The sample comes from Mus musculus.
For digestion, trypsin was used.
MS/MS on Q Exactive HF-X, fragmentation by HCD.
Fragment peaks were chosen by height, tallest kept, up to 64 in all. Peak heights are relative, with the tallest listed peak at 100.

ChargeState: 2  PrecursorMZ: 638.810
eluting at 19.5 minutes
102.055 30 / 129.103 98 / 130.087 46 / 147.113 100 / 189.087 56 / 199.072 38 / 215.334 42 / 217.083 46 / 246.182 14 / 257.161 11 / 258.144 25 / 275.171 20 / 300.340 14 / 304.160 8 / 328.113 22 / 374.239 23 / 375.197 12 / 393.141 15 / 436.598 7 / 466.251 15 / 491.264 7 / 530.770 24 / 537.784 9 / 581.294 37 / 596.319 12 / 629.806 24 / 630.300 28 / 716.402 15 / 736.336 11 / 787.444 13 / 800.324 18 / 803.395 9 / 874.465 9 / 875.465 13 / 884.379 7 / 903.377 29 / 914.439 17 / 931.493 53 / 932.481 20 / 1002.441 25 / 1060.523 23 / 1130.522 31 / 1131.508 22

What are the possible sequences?
DTEGSAARDVQK (confidence 99%)

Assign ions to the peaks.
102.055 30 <immonium E> / 129.103 98 <y1-H2O> / 130.087 46 <y1-NH3> / 147.113 100 <y1> / 189.087 56 <a2> / 199.072 38 <b2-H2O> / 215.334 42 <none> / 217.083 46 <b2> / 246.182 14 <none> / 257.161 11 <y2-H2O> / 258.144 25 <y2-NH3> / 275.171 20 <y2> / 300.340 14 <none> / 304.160 8 <none> / 328.113 22 <b3-H2O> / 374.239 23 <y3> / 375.197 12 <none> / 393.141 15 <none> / 436.598 7 <none> / 466.251 15 <y9++> / 491.264 7 <none> / 530.770 24 <y10++> / 537.784 9 <none> / 581.294 37 <y11++> / 596.319 12 <none> / 629.806 24 <prec-H2O++> / 630.300 28 <prec-NH3++> / 716.402 15 <y6> / 736.336 11 <none> / 787.444 13 <y7> / 800.324 18 <none> / 803.395 9 <none> / 874.465 9 <y8> / 875.465 13 <none> / 884.379 7 <none> / 903.377 29 <b9> / 914.439 17 <none> / 931.493 53 <y9> / 932.481 20 <none> / 1002.441 25 <b10> / 1060.523 23 <y10> / 1130.522 31 <none> / 1131.508 22 <none>

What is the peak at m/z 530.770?
Peak at m/z 530.770, assigned y10++: the last 10 residues (EGSAARDVQK), charge 2+.

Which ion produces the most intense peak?
The peak at m/z 147.113 is the ion y1, which here means the last residue (K), charge 1+.